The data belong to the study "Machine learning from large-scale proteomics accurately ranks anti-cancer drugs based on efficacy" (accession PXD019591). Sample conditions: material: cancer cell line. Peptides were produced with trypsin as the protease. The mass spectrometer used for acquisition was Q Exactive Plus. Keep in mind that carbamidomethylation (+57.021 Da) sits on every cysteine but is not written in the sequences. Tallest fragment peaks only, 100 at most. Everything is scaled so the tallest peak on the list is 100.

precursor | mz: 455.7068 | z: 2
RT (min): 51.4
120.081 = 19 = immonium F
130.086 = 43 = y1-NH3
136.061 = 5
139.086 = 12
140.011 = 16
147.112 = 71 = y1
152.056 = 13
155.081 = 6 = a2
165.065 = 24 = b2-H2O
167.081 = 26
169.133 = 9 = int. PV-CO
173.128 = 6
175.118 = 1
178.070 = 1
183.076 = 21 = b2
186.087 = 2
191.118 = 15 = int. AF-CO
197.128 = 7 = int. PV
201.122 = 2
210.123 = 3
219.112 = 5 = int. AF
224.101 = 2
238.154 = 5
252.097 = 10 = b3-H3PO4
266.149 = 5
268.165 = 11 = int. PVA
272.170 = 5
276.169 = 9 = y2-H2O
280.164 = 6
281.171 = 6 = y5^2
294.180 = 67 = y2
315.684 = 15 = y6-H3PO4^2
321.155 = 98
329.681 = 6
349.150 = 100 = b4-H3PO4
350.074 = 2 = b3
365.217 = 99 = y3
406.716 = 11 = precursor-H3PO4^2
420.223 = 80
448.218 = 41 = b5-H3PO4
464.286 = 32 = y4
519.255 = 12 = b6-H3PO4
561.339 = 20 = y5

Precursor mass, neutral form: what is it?
909.399 Da, from (m/z − 1.00728) × 2.

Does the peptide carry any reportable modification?
Yes, cyclisation to pyroglutamate on the N-terminus and phosphorylation on S3.

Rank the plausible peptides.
{"[-17.0265]-QAS[+79.9663]PVAFK": "99%"}

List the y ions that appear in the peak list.
y1, y2, y3, y4 and y5.

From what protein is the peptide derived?
Neuropeptide Y receptor type 1 (NPY1R, P25929), residues 366 to 373.